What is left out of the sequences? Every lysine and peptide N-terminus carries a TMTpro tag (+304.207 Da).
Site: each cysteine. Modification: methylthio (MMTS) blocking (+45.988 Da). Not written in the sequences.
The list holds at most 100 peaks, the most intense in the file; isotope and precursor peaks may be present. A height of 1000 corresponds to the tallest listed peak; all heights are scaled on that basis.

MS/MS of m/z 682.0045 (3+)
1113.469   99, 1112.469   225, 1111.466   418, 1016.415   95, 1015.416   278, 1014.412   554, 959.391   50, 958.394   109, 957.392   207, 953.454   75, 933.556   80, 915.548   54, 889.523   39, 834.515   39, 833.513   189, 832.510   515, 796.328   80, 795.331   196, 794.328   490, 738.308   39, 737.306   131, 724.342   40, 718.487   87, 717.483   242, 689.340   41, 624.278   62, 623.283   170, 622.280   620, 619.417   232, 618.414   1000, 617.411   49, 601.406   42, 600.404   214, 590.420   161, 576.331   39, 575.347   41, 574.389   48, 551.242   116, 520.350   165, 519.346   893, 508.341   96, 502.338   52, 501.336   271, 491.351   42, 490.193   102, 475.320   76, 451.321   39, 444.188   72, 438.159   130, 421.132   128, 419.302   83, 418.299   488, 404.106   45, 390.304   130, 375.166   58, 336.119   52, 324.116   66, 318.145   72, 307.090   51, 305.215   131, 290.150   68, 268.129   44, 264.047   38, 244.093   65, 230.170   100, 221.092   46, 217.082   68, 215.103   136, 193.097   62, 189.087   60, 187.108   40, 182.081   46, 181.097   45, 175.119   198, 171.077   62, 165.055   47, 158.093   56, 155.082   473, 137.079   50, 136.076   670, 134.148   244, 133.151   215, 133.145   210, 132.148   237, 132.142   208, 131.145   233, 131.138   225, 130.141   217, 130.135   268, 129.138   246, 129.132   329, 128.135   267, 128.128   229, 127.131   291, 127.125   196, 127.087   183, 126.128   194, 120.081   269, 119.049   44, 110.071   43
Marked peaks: 175.12 = y1, 324.12 = y2, 438.16 = y3, 551.24 = y4, 622.28 = y5, 737.31 = y6, 794.33 = y7, 957.39 = y8, 1014.41 = y9, 1111.47 = y10, 418.30 = b1, 519.35 = b2, 618.41 = b3, 717.48 = b4, 832.51 = b5, 933.56 = b6, 158.09 = y1-NH3, 307.09 = y2-NH3, 421.13 = y3-NH3, 501.34 = b2-H2O, 600.40 = b3-H2O, 915.55 = b6-H2O, 390.30 = a1, 491.35 = a2, 590.42 = a3, 127.09 = int(PG-CO), 155.08 = int(PG), 187.11 = int(VD-CO), 189.09 = int(DT-CO), 193.10 = int(GY-CO), 215.10 = int(VD), 217.08 = int(DT), 221.09 = int(GY), 244.09 = int(GDA), 264.05 = int(NC), 318.15 = int(PGY), 336.12 = int(YGD), 375.17 = int(PGYG), 490.19 = int(PGYGD), 136.08 = Y immonium, 305.22 = intact tag, 126.13 = tag reporter, 127.13 = tag reporter, 127.13 = tag reporter, 128.13 = tag reporter, 128.14 = tag reporter, 129.13 = tag reporter, 129.14 = tag reporter, 130.14 = tag reporter, 130.14 = tag reporter, 131.14 = tag reporter, 131.15 = tag reporter, 132.14 = tag reporter, 132.15 = tag reporter, 133.15 = tag reporter, 133.15 = tag reporter, 134.15 = tag reporter, 137.08 = Y immonium M+1, 419.30 = b1 M+1, 502.34 = b2-H2O M+1, 520.35 = b2 M+1, 601.41 = b3-H2O M+1, 619.42 = b3 M+1, 623.28 = y5 M+1, 718.49 = b4 M+1, 738.31 = y6 M+1, 795.33 = y7 M+1, 796.33 = y7 M+2, 833.51 = b5 M+1, 834.52 = b5 M+2, 958.39 = y8 M+1, 959.39 = y8 M+2, 1015.42 = y9 M+1, 1016.42 = y9 M+2, 1112.47 = y10 M+1, 1113.47 = y10 M+2
Rank 1: LTVVDTPGYGDAINCR [0.99]
Error: -8.5 ppm | Explained intensity: 91% | Bond coverage: 15 of 15 | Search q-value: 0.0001 | Source protein: Septin-2 (SEPTIN2, Q15019) | Order not shown by the fragments: none

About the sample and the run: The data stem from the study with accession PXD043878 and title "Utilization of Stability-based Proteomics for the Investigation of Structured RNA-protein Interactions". The sample was obtained from Homo sapiens. The sample: strain: LNCaP; material: nuclear lysate. Enzyme used for proteolysis: trypsin. These are HCD spectra acquired on Orbitrap Exploris 480.